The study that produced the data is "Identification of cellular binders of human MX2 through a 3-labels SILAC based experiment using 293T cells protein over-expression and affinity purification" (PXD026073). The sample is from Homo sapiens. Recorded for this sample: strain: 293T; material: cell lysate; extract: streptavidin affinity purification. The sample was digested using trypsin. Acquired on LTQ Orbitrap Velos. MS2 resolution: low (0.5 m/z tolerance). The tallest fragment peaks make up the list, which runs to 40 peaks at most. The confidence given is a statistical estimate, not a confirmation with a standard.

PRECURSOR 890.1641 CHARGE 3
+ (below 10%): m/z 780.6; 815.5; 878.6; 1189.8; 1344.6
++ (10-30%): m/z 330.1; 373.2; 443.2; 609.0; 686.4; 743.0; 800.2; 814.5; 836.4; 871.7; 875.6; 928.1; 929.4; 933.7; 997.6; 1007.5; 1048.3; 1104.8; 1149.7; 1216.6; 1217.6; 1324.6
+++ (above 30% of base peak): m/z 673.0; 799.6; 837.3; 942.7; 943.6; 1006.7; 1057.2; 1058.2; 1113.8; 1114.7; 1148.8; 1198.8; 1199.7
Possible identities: none found